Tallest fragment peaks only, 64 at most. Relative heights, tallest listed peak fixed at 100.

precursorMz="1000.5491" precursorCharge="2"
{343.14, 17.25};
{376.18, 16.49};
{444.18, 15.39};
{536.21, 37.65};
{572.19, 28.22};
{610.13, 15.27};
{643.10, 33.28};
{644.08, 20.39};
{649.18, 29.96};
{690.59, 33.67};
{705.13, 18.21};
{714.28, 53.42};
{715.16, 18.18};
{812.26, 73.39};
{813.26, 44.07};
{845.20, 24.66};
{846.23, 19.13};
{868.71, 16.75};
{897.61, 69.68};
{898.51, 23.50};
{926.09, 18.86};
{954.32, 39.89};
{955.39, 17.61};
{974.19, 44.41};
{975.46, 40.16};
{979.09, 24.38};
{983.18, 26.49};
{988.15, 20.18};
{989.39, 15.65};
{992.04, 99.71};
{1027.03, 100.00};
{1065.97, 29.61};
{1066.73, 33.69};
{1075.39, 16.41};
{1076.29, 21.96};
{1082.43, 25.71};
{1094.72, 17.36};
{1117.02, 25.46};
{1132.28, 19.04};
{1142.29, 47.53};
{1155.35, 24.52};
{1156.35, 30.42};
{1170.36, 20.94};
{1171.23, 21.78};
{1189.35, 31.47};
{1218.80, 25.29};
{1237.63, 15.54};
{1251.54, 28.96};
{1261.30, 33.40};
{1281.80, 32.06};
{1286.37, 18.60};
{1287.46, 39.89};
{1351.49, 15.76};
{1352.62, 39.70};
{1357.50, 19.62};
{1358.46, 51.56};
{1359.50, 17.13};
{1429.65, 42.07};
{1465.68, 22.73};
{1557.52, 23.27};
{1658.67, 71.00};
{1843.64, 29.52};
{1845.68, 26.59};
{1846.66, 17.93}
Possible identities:
- (+229.16)-ITQAAMETIYLC(+57.02)K(+229.16) (confidence 99%)
PTMs: a TMT 6/10/11-plex tag on the N-terminus, carbamidomethylation on C12 and a TMT 6/10/11-plex tag on K13
Molecular formula: C83[13C]8H152N18[15N]2O25S2
Mass error: -2.6 ppm
Share of listed intensity explained: 28%
Bonds covered: 12 of 12
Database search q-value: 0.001
Measured neutral mass: 1999.084 Da
Order not fixed by the main ion series: none
Fragment assignments:
- b1, 343.14
- y1, 376.18
- b2, 444.18
- y2, 536.21
- b3, 572.19
- b4, 643.10
- y3, 649.18
- b5, 714.28
- b5 13C, 715.16
- y4, 812.26
- y4 13C, 813.26
- b6, 845.20
- b7, 974.19
- b8, 1075.39
- y7, 1155.35
- b9-H2O, 1170.36
- y8, 1286.37
- b10, 1351.49
- y9, 1357.50

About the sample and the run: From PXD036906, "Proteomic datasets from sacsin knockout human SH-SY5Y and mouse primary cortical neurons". Sample origin: Mus musculus. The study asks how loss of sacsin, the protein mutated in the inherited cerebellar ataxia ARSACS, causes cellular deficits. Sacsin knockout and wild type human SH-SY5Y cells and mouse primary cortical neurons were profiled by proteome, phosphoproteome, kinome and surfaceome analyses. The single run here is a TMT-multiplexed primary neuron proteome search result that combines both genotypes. For digestion, trypsin was used. The technique used to fragment the peptides was CID. The fragment scans are low resolution (about ±0.5 m/z).